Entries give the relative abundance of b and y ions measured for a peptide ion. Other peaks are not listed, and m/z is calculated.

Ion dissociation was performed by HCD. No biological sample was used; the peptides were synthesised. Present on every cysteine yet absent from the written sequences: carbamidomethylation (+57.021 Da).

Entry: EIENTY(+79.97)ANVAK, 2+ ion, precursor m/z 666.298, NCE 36
m/z=147.11, intensity=539, id=y1
m/z=218.15, intensity=999, id=y2
m/z=243.13, intensity=480, id=b2
m/z=317.22, intensity=400, id=y3
m/z=372.18, intensity=30, id=b3
m/z=423.69, intensity=240, id=y7 2+
m/z=431.26, intensity=509, id=y4
m/z=480.71, intensity=20, id=y8 2+
m/z=502.30, intensity=869, id=y5
m/z=745.33, intensity=769, id=y6
m/z=846.38, intensity=599, id=y7
m/z=960.42, intensity=470, id=y8
m/z=1089.46, intensity=230, id=y9

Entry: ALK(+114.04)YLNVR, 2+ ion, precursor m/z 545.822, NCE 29
m/z=175.12, intensity=110, id=y1
m/z=185.13, intensity=100, id=b2
m/z=274.19, intensity=50, id=y2
m/z=388.23, intensity=200, id=y3
m/z=427.27, intensity=380, id=b3
m/z=453.76, intensity=569, id=y6 2+
m/z=501.31, intensity=320, id=y4
m/z=510.30, intensity=220, id=y7 2+
m/z=590.33, intensity=50, id=b4
m/z=664.38, intensity=999, id=y5
m/z=703.41, intensity=20, id=b5
m/z=906.52, intensity=519, id=y6
m/z=916.53, intensity=20, id=b7

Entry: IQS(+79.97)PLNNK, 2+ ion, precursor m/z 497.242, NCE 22
m/z=147.11, intensity=60, id=y1
m/z=242.15, intensity=779, id=b2
m/z=261.16, intensity=130, id=y2
m/z=375.20, intensity=150, id=y3
m/z=409.15, intensity=310, id=b3
m/z=440.70, intensity=569, id=y7 2+
m/z=585.34, intensity=529, id=y5
m/z=619.29, intensity=60, id=b5
m/z=733.33, intensity=60, id=b6
m/z=752.33, intensity=999, id=y6
m/z=880.39, intensity=100, id=y7

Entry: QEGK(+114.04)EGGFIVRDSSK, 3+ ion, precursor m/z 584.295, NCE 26
m/z=147.11, intensity=120, id=y1
m/z=234.14, intensity=30, id=y2
m/z=258.11, intensity=130, id=b2
m/z=321.18, intensity=170, id=y3
m/z=402.73, intensity=80, id=y7 2+
m/z=476.27, intensity=40, id=y8 2+
m/z=504.78, intensity=70, id=y9 2+
m/z=533.29, intensity=559, id=y10 2+
m/z=592.30, intensity=60, id=y5
m/z=597.81, intensity=779, id=y11 2+
m/z=686.31, intensity=40, id=b5
m/z=691.37, intensity=150, id=y6
m/z=715.85, intensity=70, id=b12 2+
m/z=718.88, intensity=110, id=y12 2+
m/z=747.39, intensity=999, id=y13 2+
m/z=802.89, intensity=80, id=b14 2+
m/z=804.46, intensity=80, id=y7
m/z=811.91, intensity=210, id=y14 2+